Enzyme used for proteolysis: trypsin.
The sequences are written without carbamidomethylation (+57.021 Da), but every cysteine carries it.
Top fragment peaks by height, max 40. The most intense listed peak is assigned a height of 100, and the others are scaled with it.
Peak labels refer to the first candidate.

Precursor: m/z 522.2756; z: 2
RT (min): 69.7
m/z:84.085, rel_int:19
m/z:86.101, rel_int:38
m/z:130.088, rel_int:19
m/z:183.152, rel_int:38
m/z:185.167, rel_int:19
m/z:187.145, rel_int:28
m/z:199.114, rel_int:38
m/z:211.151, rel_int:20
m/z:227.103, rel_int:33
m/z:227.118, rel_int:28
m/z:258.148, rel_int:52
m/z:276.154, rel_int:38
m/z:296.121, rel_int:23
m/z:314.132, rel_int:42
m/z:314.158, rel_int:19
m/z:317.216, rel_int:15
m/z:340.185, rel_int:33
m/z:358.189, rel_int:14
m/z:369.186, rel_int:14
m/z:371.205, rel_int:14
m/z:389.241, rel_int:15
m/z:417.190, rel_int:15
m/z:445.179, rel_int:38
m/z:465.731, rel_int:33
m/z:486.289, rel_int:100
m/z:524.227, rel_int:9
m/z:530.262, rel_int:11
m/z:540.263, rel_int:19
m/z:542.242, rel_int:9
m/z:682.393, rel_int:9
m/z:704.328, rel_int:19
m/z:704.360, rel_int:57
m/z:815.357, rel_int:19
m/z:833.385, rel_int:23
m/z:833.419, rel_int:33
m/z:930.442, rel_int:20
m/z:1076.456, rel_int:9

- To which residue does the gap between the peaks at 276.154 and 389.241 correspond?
  The spacing comes out at 113.087. That corresponds to leucine or isoleucine (L/I), residue mass 113.084.

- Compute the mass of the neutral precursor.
  With 1.00728 as the proton mass, (m/z − 1.00728) × 2 = 1042.537 Da.

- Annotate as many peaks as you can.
  276.154 is y_2 | 389.241 is y_3 | 486.289 is y_4 | 704.360 is y_6 | 465.731 is y_8^2+ | 340.185 is b_3 | 227.103 is int PE | 296.121 is int PES-H2O | 314.132 is int PES

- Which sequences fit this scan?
  IPESMPIEK, 0.99

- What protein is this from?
  Cell division protein FstH (C2R92_06560, A0A2T6SN50, Helicobacter pylori), residues 92 to 100; the same sequence is also encoded elsewhere (other genes: 22).

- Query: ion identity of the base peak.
  Ion: y_4. m/z: 486.289. Corresponds to the last 4 residues (PIEK), charge 1+.

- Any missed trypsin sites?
  Missed cleavages: none.

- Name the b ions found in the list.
  b3.